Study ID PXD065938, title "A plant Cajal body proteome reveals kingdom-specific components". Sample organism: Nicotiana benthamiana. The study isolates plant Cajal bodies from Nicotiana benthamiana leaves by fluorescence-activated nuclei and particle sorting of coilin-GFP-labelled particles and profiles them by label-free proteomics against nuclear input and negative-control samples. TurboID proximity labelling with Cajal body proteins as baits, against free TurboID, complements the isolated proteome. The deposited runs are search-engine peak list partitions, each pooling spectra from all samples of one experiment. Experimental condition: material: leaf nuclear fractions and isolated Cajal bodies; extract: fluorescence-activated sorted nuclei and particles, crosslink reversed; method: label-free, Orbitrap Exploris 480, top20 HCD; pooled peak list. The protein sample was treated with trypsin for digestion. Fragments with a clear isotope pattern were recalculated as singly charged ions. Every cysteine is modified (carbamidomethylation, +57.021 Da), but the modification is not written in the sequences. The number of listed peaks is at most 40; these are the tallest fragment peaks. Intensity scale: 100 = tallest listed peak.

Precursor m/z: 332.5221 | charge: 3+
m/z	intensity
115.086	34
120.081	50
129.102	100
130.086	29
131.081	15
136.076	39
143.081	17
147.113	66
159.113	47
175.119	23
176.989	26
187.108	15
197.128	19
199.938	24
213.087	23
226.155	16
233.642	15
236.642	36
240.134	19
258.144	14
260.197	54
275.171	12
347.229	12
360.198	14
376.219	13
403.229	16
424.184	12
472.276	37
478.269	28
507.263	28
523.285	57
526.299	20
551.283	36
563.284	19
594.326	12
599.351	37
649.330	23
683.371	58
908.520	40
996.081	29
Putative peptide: SPKPNPDIK - 99%
PTMs: none
Matched intensity: 38%
Bonds covered: 5 of 8
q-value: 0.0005
Ions assigned:
y_1 147.113
y_2 260.197
y_4 472.276
y_4^2+ 236.642
y_6 683.371
y_8 908.520
y_1-18 129.102
y_1-17 130.086
PNPD internal 424.184
PKPNPD internal 649.330